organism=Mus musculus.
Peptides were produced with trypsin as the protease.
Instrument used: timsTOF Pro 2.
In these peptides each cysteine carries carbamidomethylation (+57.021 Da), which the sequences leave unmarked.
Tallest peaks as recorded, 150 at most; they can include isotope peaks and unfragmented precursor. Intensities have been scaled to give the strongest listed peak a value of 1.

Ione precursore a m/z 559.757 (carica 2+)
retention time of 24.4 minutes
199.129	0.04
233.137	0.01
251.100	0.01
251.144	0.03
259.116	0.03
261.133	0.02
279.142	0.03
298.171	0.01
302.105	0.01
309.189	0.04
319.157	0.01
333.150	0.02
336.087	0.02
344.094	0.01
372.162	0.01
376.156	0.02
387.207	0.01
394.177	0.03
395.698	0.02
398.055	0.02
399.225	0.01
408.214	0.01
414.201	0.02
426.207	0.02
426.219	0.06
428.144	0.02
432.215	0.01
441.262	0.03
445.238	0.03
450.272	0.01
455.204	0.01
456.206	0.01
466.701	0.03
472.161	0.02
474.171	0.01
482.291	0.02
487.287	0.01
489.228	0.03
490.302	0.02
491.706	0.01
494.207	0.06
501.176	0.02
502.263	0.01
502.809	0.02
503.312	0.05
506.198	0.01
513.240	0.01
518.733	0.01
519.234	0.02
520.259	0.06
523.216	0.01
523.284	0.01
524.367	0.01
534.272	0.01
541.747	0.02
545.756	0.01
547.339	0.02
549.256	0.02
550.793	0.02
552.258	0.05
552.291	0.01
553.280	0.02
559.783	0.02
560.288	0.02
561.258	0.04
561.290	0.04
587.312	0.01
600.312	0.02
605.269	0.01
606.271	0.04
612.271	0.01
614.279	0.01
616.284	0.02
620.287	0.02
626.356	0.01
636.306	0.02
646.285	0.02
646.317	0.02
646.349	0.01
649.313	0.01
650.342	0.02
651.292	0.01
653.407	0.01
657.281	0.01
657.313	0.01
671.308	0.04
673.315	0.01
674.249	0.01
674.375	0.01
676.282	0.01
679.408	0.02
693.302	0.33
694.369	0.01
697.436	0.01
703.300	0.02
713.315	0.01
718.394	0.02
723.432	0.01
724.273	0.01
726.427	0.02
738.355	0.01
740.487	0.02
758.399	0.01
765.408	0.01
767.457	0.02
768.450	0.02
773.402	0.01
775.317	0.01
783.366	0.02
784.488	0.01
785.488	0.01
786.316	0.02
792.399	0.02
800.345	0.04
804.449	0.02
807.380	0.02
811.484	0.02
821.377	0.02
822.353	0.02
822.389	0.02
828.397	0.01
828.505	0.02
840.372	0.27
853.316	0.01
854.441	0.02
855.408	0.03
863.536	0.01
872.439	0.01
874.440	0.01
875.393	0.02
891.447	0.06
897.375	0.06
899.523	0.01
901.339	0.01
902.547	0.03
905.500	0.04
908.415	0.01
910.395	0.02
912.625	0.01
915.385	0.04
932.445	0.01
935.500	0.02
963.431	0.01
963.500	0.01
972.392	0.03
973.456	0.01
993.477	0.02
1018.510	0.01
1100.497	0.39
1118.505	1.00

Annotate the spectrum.
319.157 -> y3 +DGK; 549.256 -> y5 +TE; 606.271 -> y6 +G; 693.302 -> y7 +S; 840.372 -> y8 +F; 489.228 -> y9^2 +H; 279.142 -> b2 +(+27.99)-IH; 426.219 -> b3 +F; 513.240 -> b4 +S; 671.308 -> b6 +GT; 800.345 -> b7 +E; 915.385 -> b8 +D; 972.392 -> b9 +G; 676.282 -> y7-NH3; 822.353 -> y8-H2O; 261.133 -> b2-H2O; 552.258 -> b5-H2O; 897.375 -> b8-H2O; 251.144 -> a2; 1118.505 -> precursor; 372.162 -> HFS internal

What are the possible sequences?
(+27.99)-IHFSGTEDGK (confidence 85%); alternatively none of these (confidence 15%)

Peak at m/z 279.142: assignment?
mz=279.142; ion=b2; description=the first 2 residues (IH), charge 1+

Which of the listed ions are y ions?
y3, y5, y6, y7, y8 and y9.

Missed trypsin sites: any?
None.